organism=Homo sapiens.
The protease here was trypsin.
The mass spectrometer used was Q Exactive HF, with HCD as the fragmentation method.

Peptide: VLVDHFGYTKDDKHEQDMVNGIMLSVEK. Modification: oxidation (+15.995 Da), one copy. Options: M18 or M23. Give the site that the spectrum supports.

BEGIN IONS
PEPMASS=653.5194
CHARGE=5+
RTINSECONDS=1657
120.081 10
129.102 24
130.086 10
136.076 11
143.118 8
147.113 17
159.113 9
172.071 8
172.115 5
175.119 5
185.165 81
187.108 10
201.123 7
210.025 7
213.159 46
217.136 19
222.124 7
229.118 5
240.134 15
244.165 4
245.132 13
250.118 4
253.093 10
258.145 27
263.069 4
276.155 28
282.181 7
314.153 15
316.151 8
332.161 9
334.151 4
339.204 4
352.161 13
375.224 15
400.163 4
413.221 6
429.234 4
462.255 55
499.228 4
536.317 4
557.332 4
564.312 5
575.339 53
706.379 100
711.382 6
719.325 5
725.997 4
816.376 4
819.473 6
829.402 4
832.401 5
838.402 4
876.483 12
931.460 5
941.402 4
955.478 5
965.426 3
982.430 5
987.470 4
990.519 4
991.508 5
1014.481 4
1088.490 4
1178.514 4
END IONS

For y6 at 706.379, y8 at 876.483 and y9 at 990.519, M18 gives a match and placement on M23 gives none. The site turns out to be M18: VLVDHFGYTKDDKHEQDM[Oxidation]VNGIMLSVEK.

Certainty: 99%
Peak labels:
immonium F 120.081
y1-H2O 129.102
y1-NH3 130.086
immonium Y 136.076
y1 147.113
internal SV-CO 159.113
internal NG 172.071
a2 185.165
internal SV 187.108
internal LS 201.123
b2 213.159
internal IM-CO 217.136
internal VE 229.118
internal IM 245.132
internal DH 253.093
y2-H2O 258.145
internal DM[Oxidation] 263.069
y2 276.155
internal MLS-H2O 314.153
internal SVE 316.151
internal MLS 332.161
internal VDH 352.161
y3 375.224
internal DHF 400.163
internal LSVE 429.234
y4 462.255
internal VDHF 499.228
a5 536.317
y5-H2O 557.332
b5 564.312
y5 575.339
y6 706.379
b6 711.382
y8 876.483
b8 931.460
y9 990.519
b17++ 1014.481